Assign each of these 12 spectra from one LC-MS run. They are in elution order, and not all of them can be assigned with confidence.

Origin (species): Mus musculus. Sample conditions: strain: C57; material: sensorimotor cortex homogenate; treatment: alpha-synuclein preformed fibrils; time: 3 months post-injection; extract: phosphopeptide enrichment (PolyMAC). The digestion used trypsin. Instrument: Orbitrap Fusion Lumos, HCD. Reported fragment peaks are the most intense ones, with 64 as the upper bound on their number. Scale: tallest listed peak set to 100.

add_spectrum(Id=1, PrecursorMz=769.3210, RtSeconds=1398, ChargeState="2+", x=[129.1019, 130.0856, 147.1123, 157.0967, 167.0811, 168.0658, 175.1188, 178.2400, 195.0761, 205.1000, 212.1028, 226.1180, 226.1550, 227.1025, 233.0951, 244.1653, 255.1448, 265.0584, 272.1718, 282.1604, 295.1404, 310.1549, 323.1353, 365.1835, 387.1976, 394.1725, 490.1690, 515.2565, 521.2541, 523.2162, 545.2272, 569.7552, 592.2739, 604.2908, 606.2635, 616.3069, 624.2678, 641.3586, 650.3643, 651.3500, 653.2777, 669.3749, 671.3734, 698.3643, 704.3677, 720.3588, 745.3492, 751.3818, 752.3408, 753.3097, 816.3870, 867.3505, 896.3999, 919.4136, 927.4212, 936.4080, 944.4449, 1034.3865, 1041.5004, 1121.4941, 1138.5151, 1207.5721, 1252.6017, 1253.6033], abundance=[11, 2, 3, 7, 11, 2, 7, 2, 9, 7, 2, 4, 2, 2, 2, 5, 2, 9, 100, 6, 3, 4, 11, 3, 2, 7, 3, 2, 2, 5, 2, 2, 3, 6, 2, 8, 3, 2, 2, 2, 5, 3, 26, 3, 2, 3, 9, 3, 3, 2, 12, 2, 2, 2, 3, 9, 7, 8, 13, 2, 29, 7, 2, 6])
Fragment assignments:
175.1188  y1 +R
272.1718  y2 +P
387.1976  y3 +D
515.2565  y4 +Q
616.3069  y5 +T
745.3492  y6 +E
816.3870  y7 +A
944.4449  y8 +Q
1041.5004  y9 +P
521.2541  y9++
653.2777  y11++ +PS(+79.97)
233.0951  b2 +TM
255.1448  y2-NH3
927.4212  y8-NH3
1207.5721  y11-H3PO4
604.2908  y11-H3PO4++
205.1000  a2
226.1180  internal-PQ
265.0584  internal-PS(+79.97)
490.1690  internal-PS(+79.97)PQ
Peptide call: TMPS(+79.97)PQAETQDPR, 99%
Intensity explained: 49%; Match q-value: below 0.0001; From protein: DENN domain-containing protein 1A (Dennd1a, Q8K382); Protein positions: 470-482; Precursor neutral mass: 1536.627 Da

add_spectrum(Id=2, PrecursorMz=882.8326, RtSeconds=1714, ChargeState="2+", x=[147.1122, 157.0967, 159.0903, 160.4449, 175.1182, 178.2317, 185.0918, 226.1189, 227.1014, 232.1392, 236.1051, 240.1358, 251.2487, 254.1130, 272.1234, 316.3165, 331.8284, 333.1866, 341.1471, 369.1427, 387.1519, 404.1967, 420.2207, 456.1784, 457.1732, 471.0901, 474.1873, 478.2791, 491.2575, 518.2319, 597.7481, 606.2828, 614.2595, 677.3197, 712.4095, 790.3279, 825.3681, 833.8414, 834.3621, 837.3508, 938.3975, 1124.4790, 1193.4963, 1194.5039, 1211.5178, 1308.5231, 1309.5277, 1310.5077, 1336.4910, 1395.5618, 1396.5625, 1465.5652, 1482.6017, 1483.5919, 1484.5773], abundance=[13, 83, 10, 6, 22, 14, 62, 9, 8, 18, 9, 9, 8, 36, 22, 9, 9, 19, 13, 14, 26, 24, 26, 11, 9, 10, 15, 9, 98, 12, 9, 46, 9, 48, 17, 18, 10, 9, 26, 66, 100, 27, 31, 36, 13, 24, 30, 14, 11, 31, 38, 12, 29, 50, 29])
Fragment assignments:
175.1182  y1 +R
232.1392  y2 +G
333.1866  y3 +T
420.2207  y4 +S
491.2575  y5 +A
606.2828  y6 +D
677.3197  y7 +A
837.3508  y8 +C(+57.02)
938.3975  y9 +T
1124.4790  y10 +W
185.0918  b2 +SP
272.1234  b3 +S
474.1873  b5 +SD
1193.4963  y11-H3PO4
1308.5231  y12-H3PO4
1395.5618  y13-H3PO4
1482.6017  y14-H3PO4
790.3279  y15-H3PO4++
254.1130  b3-H2O
341.1471  b4-H2O
456.1784  b5-H2O
157.0967  a2
833.8414  prec-H3PO4++
387.1519  internal-PSSD
159.0903  imm(W)
1194.5039  y11-H3PO4 M+1
1309.5277  y12-H3PO4 M+1
1396.5625  y13-H3PO4 M+1
Peptide call: SPSSDS(+79.97)WTC(+57.02)ADASTGR, 95%
Intensity explained: 73%; From protein: ADP-ribosylation factor GTPase-activating protein 1 (Arfgap1, Q9EPJ9); Protein positions: 342-357; Precursor neutral mass: 1763.651 Da

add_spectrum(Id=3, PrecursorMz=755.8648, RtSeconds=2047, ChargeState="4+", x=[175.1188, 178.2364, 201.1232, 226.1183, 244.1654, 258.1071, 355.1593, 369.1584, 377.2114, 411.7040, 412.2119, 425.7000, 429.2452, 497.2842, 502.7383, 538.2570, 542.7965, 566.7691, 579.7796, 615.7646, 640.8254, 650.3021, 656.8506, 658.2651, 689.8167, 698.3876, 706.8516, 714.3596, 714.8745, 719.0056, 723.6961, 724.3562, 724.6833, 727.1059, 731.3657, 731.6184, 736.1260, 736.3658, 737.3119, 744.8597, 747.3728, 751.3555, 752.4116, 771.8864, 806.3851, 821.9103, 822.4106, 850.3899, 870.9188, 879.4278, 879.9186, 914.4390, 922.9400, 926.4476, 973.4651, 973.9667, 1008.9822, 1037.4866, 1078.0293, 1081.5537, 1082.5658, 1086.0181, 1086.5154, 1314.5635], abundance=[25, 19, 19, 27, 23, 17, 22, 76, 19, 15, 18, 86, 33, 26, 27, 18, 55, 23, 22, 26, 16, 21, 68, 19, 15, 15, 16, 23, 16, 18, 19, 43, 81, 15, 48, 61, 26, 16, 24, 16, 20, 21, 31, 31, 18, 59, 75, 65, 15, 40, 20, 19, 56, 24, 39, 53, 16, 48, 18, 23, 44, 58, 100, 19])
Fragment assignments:
175.1188  y1 +R
497.2842  y5
542.7965  y11++
656.8506  y13++ +ID
714.3596  y14++ +D
821.9103  y16++ +TN
879.4278  y17++ +D
922.9400  y18++ +S
973.4651  y19++ +T
1008.9822  y20++ +A
1037.4866  y21++ +G
1086.0181  y22++ +P
724.3562  y22+++
737.3119  b6
369.1584  b6++
850.3899  b7 +L
425.7000  b7++
502.7383  b9++ +PG
538.2570  b10++ +A
689.8167  b13++ +TSD
870.9188  y17-NH3++
914.4390  y18-NH3++
752.4116  b7-H3PO4
579.7796  b11-H2O++
640.8254  b13-H3PO4++
731.3657  prec-H3PO4++++
751.3555  prec-H2O++++
226.1183  internal-PGA
258.1071  internal-AGE
731.6184  prec-H3PO4++++ M+1
822.4106  y16++ M+1
973.9667  y19++ M+1
1086.5154  y22++ M+1
Peptide call: RRS(+79.97)AGELPGATSDTNDIDTTAASRPGPAR, 90%
Intensity explained: 66%; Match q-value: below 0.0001; From protein: SH2B adapter protein 3 (Sh2b3, O09039); Protein positions: 127-155; Precursor neutral mass: 3019.430 Da

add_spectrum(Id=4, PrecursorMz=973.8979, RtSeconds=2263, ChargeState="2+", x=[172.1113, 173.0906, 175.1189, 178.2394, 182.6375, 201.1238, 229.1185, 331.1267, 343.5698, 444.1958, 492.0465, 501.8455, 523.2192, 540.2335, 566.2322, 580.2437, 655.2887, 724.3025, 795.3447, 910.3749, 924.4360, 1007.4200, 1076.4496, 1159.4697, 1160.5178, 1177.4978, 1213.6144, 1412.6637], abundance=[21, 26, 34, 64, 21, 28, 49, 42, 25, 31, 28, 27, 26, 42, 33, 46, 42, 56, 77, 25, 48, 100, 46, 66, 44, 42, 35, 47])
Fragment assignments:
175.1189  y1 +R
566.2322  y5
724.3025  y7 +SA
795.3447  y8 +A
910.3749  y9 +D
1007.4200  y10 +P
229.1185  b2 +DL
1076.4496  y11-H3PO4
1177.4978  y12-H3PO4
201.1238  a2
331.1267  internal-TGGD
Peptide call: DLTGGDLTS(+79.97)PDASASSC(+57.02)GR, 98%
Intensity explained: 45%; From protein: Neurabin-1 (Ppp1r9a, H3BJD6); Protein positions: 364-382; Precursor neutral mass: 1945.781 Da

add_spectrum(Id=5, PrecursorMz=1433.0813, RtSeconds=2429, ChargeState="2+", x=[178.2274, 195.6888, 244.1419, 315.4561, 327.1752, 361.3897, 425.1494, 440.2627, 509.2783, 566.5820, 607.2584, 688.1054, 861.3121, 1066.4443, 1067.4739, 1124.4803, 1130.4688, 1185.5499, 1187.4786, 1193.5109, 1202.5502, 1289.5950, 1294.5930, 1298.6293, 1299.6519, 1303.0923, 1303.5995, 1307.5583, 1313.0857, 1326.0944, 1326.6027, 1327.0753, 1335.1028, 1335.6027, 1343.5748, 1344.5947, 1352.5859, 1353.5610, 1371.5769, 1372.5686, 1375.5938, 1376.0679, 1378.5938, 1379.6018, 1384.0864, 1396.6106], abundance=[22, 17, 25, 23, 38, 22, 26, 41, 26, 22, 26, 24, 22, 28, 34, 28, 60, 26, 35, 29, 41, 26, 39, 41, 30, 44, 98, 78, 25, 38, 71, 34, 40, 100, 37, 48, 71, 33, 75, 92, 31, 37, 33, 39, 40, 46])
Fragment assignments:
1130.4688  y10
1187.4786  y11 +G
1371.5769  y13 +PS
425.1494  b3 +S(+79.97)RT
861.3121  y7-H2O
1353.5610  y13-H2O
327.1752  b3-H3PO4
440.2627  b4-H3PO4
607.2584  b5-H3PO4
1396.6106  b13-H3PO4
1384.0864  prec-H3PO4++
1372.5686  y13 M+1
Peptide call: S(+79.97)RTLS(+79.97)QSSESGTLPSGPPGHTM(+15.99)EVSC(+57.02), 20%; alternatively S(+79.97)RTLSQSSESGT(+79.97)LPSGPPGHTM(+15.99)EVSC(+57.02), 15%; alternatively S(+79.97)RTLSQSS(+79.97)ESGTLPSGPPGHTM(+15.99)EVSC(+57.02), 5%; alternatively S(+79.97)RTLSQSSES(+79.97)GTLPSGPPGHTM(+15.99)EVSC(+57.02), 5%; alternatively none of these, 55%
Positional isomers that this scan does not fully resolve.
Precursor neutral mass: 2864.148 Da

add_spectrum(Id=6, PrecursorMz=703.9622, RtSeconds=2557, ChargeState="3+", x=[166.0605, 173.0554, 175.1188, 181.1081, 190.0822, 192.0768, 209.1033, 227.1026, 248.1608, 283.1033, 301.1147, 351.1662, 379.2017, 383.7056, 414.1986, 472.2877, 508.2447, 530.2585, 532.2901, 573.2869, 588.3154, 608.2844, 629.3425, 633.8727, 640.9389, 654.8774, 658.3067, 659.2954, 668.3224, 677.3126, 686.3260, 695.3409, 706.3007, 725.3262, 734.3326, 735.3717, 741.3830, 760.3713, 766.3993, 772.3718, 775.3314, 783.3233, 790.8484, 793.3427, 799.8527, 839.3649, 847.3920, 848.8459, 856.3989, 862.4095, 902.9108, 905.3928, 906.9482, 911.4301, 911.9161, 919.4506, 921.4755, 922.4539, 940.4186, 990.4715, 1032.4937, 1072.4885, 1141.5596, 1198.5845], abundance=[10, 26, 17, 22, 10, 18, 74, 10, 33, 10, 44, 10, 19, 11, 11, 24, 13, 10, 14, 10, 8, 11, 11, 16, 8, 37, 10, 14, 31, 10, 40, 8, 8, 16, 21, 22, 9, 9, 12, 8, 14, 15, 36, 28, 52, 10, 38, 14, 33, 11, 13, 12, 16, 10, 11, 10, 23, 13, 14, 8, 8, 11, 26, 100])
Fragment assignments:
248.1608  y2 +TK
379.2017  y3 +M
508.2447  y4 +E
783.3233  y12++
848.8459  y13++ +M
905.3928  y14++ +L
173.0554  b2 +GD
301.1147  b3 +Q
414.1986  b4 +L
1072.4885  b9
706.3007  y6-H3PO4
793.3427  y7-H3PO4
940.4186  y8-H3PO4
677.3126  y11-H3PO4++
734.3326  y12-H3PO4++
799.8527  y13-H3PO4++
856.3989  y14-H3PO4++
283.1033  b3-H2O
Peptide call: GDQLMNRQEFSS(+79.97)EEMTK, 65%; alternatively GDQLMNRQEFS(+79.97)SEEMTK, 30%
Positional isomers that this scan does not fully resolve.
Precursor neutral mass: 2108.865 Da

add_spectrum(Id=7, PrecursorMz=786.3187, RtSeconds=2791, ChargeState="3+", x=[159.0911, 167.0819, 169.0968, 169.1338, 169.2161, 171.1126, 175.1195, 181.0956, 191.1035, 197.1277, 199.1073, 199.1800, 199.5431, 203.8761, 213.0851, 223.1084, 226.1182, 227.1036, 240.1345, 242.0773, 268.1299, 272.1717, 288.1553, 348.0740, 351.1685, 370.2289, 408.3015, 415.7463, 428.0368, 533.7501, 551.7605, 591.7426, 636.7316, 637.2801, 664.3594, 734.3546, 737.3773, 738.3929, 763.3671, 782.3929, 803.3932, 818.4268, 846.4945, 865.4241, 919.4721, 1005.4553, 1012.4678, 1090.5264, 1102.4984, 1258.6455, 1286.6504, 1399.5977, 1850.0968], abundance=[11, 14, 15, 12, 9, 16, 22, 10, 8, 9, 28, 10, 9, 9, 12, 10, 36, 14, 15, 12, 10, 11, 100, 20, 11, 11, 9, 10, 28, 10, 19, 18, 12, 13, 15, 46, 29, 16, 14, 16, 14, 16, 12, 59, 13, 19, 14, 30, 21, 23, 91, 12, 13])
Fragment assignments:
175.1195  y1 +R
637.2801  y6
734.3546  y7 +P
1005.4553  y10 +PSS
1102.4984  y11 +P
551.7605  y11++
223.1084  y4-H2O++
242.0773  b3-H2O
159.0911  imm(W)
Peptide call: GSDYSWSYQT(+79.97)PPSSPSSSNSR, 30%; alternatively GSDYSWS(+79.97)YQTPPSSPSSSNSR, 15%; alternatively GSDY(+79.97)SWSYQTPPSSPSSSNSR, 10%; alternatively GSDYSWSY(+79.97)QTPPSSPSSSNSR, 10%; alternatively none of these, 35%
Positional isomers that this scan does not fully resolve.
Precursor neutral mass: 2355.934 Da

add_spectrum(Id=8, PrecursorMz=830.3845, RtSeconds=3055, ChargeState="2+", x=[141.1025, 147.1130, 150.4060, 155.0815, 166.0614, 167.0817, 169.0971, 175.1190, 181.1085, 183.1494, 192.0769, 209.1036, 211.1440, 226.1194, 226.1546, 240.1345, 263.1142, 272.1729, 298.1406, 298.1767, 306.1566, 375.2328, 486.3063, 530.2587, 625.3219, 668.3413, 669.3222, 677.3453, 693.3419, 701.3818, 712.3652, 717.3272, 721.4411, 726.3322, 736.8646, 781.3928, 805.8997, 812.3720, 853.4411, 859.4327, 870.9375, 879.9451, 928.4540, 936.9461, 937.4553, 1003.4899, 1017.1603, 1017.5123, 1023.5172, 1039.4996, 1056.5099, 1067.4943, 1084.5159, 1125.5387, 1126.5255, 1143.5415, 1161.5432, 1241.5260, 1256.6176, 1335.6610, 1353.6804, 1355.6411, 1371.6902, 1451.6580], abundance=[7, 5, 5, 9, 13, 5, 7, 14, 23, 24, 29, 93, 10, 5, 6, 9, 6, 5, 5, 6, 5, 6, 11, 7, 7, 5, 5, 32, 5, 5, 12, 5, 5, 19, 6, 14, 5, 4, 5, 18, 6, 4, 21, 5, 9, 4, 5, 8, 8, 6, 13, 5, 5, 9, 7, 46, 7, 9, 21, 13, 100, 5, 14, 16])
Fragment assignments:
175.1190  y1 +R
375.2328  y3 +SI
712.3652  y6 +SSY
859.4327  y7 +F
1241.5260  y10 +SQS(+79.97)
1451.6580  y12 +PL
726.3322  y12++
209.1036  b2 +AH
306.1566  b3 +P
928.4540  y8-H3PO4
1056.5099  y9-H3PO4
1143.5415  y10-H3PO4
1256.6176  y11-H3PO4
1353.6804  y12-H3PO4
677.3453  y12-H3PO4++
717.3272  y12-H2O++
937.4553  b9-H3PO4
181.1085  a2
781.3928  prec-H3PO4++
183.1494  internal-PL-CO
211.1440  internal-PL
298.1767  internal-PLS
Peptide call: AHPLSQS(+79.97)FSSYSIR, 98%
Intensity explained: 63%; From protein: Tumor protein D52-like 2 (Tpd52l2, A2AUD5); Protein positions: 160-173; Precursor neutral mass: 1658.754 Da

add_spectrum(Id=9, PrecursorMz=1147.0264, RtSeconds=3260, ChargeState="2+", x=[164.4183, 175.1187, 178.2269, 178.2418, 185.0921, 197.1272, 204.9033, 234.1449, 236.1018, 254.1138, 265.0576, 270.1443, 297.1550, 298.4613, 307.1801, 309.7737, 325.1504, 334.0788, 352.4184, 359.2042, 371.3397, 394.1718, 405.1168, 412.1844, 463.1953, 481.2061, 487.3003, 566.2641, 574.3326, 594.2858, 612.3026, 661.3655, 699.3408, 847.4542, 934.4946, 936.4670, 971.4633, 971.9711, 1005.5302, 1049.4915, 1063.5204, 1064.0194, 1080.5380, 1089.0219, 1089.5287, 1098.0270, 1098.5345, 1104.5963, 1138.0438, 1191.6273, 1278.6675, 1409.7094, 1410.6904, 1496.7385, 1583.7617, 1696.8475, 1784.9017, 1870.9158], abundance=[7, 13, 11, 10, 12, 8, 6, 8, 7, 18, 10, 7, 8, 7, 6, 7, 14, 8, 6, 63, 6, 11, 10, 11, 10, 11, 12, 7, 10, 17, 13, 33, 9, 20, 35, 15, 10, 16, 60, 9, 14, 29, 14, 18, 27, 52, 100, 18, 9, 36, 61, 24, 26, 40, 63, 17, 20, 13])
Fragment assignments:
175.1187  y1 +R
359.2042  y3 +PS
487.3003  y4 +K
574.3326  y5 +S
661.3655  y6 +S
847.4542  y8 +SV
934.4946  y9 +S
1005.5302  y10 +A
1104.5963  y11 +V
1191.6273  y12 +S
1278.6675  y13 +S
1409.7094  y14 +M
1496.7385  y15 +S
1583.7617  y16 +S
1696.8475  y17 +L
1870.9158  y19 +SS
971.4633  y20++ +A
1063.5204  y22++ +PS
265.0576  b2 +S(+79.97)P
254.1138  b3-H3PO4
334.0788  b3-H2O
325.1504  b4-H3PO4
405.1168  b4-H2O
412.1844  b5-H3PO4
612.3026  b7-H3PO4
699.3408  b8-H3PO4
1098.0270  prec-H3PO4++
185.0921  internal-PS
971.9711  y20++ M+1
1064.0194  y22++ M+1
1098.5345  prec-H3PO4++ M+1
Peptide call: S(+79.97)PSASSLSSMSSVASSVSSKPSR, 65%; alternatively SPS(+79.97)ASSLSSMSSVASSVSSKPSR, 30%
Positional isomers that this scan does not fully resolve.
From protein: CAP-Gly domain-containing linker protein 1 (Clip1, Q922J3); Protein positions: 309-331; Precursor neutral mass: 2292.038 Da

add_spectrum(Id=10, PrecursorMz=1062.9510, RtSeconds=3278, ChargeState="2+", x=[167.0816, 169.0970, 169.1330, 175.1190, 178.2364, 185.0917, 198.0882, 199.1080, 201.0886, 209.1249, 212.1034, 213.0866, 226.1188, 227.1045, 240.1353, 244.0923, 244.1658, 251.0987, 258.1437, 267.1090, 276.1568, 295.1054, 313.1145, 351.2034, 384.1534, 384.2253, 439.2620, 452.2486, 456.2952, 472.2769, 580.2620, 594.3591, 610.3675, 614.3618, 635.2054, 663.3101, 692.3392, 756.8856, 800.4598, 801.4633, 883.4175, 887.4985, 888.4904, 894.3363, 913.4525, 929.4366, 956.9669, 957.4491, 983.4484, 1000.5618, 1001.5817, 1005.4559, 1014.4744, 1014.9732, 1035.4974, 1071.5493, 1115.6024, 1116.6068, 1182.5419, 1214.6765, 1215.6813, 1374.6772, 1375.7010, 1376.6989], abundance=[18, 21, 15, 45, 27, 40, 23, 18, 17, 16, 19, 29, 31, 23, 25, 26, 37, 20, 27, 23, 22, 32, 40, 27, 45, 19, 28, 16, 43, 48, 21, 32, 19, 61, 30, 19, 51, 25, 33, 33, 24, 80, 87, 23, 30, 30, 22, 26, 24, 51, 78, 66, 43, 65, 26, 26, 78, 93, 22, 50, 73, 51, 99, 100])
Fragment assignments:
175.1190  y1 +R
456.2952  y4 +PLA
614.3618  y6 +GT
800.4598  y8 +SV
887.4985  y9 +S
1000.5618  y10 +I
1115.6024  y11 +D
1214.6765  y12 +V
439.2620  y4-NH3
240.1353  internal-VGT-H2O
258.1437  internal-VGT
801.4633  y8 M+1
1116.6068  y11 M+1
1215.6813  y12 M+1
Peptide call: DS(+79.97)SDEHC(+57.02)VDISSVGTPLAR, 55%; alternatively DSS(+79.97)DEHC(+57.02)VDISSVGTPLAR, 45%
Positional isomers that this scan does not fully resolve.
From protein: Voltage-dependent R-type calcium channel subunit alpha-1E (Cacna1e, Q61290); Protein positions: 427-445; Precursor neutral mass: 2123.887 Da

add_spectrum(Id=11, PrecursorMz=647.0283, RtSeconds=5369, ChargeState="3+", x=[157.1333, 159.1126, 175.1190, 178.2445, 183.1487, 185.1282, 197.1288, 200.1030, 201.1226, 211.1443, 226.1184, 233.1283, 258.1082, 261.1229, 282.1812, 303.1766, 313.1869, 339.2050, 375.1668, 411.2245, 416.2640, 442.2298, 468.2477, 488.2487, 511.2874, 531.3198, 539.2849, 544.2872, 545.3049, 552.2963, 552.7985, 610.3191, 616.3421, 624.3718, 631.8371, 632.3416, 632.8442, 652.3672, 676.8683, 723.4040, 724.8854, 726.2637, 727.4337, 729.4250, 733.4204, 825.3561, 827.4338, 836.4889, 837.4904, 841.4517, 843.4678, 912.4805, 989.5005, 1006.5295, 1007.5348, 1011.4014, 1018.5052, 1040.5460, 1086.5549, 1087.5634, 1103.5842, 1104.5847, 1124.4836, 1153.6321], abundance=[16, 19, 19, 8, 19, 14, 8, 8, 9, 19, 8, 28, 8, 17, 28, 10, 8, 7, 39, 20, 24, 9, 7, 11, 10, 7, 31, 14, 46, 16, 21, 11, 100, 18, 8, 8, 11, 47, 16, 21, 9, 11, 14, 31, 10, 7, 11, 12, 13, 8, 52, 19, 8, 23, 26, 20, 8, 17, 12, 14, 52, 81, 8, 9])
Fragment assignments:
175.1190  y1 +R
303.1766  y2 +Q
416.2640  y3 +L
545.3049  y4 +E
616.3421  y5 +A
729.4250  y6 +L
843.4678  y7 +N
1006.5295  y8 +Y
1103.5842  y9 +P
552.2963  y9++
185.1282  b2 +IA
282.1812  b3 +P
652.3672  b7
723.4040  b8 +A
836.4889  b9 +L
989.5005  y8-NH3
1086.5549  y9-NH3
157.1333  a2
624.3718  a7
183.1487  internal-PL-CO
211.1443  internal-PL
233.1283  internal-PY-CO
258.1082  internal-AEG
261.1229  internal-PY
339.2050  internal-GALP
375.1668  internal-PYN
411.2245  internal-PLAE
442.2298  internal-AELQ
468.2477  internal-PLAEG
488.2487  internal-LPYN
539.2849  internal-PLAEGA
552.7985  y9++ M+1
837.4904  b9 M+1
1007.5348  y8 M+1
1087.5634  y9-NH3 M+1
Peptide call: IAPLAEGALPYNLAELQR, 99%
Intensity explained: 69%; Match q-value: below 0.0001; From protein: Electrogenic aspartate/glutamate antiporter SLC25A12, mitochondrial (Slc25a12, Q8BH59); Protein positions: 292-309; Precursor neutral mass: 1938.063 Da

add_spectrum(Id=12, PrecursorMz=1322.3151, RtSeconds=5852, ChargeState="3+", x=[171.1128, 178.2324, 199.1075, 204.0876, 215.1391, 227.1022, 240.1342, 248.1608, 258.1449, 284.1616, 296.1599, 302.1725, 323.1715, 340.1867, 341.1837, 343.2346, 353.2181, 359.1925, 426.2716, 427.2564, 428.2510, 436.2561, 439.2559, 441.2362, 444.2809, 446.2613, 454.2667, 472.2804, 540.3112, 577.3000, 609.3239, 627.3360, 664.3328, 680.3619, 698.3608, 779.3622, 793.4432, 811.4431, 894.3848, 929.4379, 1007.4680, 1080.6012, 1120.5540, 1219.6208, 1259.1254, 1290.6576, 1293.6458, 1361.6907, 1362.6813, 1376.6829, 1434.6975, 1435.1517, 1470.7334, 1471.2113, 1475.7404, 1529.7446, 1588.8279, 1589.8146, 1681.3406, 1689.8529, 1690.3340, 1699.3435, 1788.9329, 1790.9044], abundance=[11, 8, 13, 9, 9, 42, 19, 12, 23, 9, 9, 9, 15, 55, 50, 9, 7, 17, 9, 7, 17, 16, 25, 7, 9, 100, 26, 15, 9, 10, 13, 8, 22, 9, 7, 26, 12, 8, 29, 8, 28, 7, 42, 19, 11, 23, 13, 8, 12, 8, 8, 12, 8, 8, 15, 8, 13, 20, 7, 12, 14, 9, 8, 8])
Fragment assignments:
248.1608  y2 +TK
446.2613  y4 +PT
577.3000  y5 +M
664.3328  y6 +S
779.3622  y7 +D
894.3848  y8 +D
1007.4680  y9 +I
1120.5540  y10 +L
1219.6208  y11 +V
1290.6576  y12 +A
1361.6907  y13 +A
1475.7404  y14 +N
1588.8279  y15 +L
1788.9329  y17 +SI
171.1128  b2 +LG
258.1449  b3 +S
472.2804  b5 +LT
698.3608  b7 +PE
428.2510  y4-H2O
240.1342  b3-H2O
353.2181  b4-H2O
454.2667  b5-H2O
680.3619  b7-H2O
793.4432  b8-H2O
1080.6012  b11-H2O
1470.7334  b28-H2O++
1471.2113  b28-NH3++
444.2809  a5
199.1075  internal-TP
215.1391  internal-LT
227.1022  internal-PE
284.1616  internal-SLT-H2O
302.1725  internal-SLT
340.1867  internal-PEI
359.1925  internal-GSLT
439.2559  internal-PEIV
441.2362  internal-LTPE
627.3360  internal-PEIVST
Peptide call: LGSLTPEIVSTPSS(+79.97)PEEEDKSILNAAVLIDDSMPTTK, 40%; alternatively LGSLTPEIVST(+79.97)PSSPEEEDKSILNAAVLIDDSMPTTK, 25%; alternatively LGSLTPEIVS(+79.97)TPSSPEEEDKSILNAAVLIDDSMPTTK, 15%; alternatively LGSLTPEIVSTPS(+79.97)SPEEEDKSILNAAVLIDDSMPTTK, 10%
Positional isomers that this scan does not fully resolve.
From protein: UBX domain-containing protein 2B (Ubxn2b, Q0KL01); Protein positions: 222-258; Precursor neutral mass: 3963.923 Da